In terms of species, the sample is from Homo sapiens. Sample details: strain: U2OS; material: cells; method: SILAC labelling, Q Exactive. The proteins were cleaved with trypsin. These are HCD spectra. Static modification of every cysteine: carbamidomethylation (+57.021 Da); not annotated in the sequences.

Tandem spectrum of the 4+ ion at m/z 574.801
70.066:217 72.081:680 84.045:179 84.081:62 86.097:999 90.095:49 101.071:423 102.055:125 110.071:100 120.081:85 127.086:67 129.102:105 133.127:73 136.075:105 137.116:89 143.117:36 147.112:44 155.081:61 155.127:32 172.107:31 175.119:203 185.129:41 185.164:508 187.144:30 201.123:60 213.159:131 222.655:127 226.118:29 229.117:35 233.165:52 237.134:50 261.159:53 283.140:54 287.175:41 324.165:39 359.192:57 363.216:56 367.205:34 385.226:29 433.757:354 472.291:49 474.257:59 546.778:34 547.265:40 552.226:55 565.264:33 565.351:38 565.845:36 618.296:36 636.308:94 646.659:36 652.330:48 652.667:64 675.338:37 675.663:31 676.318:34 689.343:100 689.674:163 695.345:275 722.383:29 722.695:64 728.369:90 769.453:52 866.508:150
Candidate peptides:
1. LVEAIRTNYNDRYDEIRR, highly likely, 90%
Modifications: none | Chemical formula: C98H158N32O32 | Calculated monoisotopic mass: 2295.1720 Da | Cleavages seen: 6 of 17 | Protein's organism: Homo sapiens | Neutral mass: 2295.175 Da | Order not shown by the fragments: A4-D14, I16-R17
Annotation:
72.081  imm. V
84.045  imm. E-H2O
86.097  imm. L/I
102.055  imm. E
136.075  imm. Y
175.119  y1
185.129  int(AI)
185.164  a2
201.123  int(VE-CO)
213.159  b2
222.655  y3^2+
229.117  int(VE)
287.175  y4^2+
618.296  b15^3+
652.330  y15^3+
652.667  y15^3+ 13C
695.345  y16^3+
728.369  y17^3+